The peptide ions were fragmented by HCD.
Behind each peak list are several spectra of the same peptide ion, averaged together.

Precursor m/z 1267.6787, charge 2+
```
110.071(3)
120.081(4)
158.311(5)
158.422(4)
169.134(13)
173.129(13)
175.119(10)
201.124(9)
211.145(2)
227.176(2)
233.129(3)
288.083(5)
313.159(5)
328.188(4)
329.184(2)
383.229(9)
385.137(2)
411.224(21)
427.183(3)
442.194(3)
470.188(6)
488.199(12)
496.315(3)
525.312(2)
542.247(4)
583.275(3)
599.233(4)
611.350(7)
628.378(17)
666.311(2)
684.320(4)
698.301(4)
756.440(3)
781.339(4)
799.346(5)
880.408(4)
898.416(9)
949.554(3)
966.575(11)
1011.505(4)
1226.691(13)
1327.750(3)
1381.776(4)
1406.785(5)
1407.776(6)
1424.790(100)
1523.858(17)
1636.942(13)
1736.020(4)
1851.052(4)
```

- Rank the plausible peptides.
  SLDGDPVDVLVPTPYPLQPGSVIR [confident]

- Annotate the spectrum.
  173.129: a2, 175.119: y1, 201.124: b2, 211.145: int PL, 288.083: int DGD, 328.188: int DVL, 385.137: int DGDP, 411.224: int PVDV, 427.183: int DPVD, 470.188: b5-18, 488.199: b5, 611.350: y6-17, 628.378: y6, 666.311: b7-18, 684.320: b7, 756.440: y7, 781.339: b8-18, 799.346: b8, 880.408: b9-18, 898.416: b9, 949.554: y9-17, 966.575: y9, 1011.505: b10, 1226.691: y11, 1327.750: y12, 1406.785: y13-18, 1407.776: y13-17, 1424.790: y13, 1523.858: y14, 1636.942: y15, 1736.020: y16, 1851.052: y17

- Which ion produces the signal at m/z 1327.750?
  It is y12 at m/z 1327.750: the last 12 residues (TPYPLQPGSVIR), charge 1+.

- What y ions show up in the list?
  y1, y6, y7, y9, y11, y12, y13, y14, y15, y16 and y17.

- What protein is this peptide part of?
  Inorganic pyrophosphatase (ppa, P0A7A9), residues 64 to 87.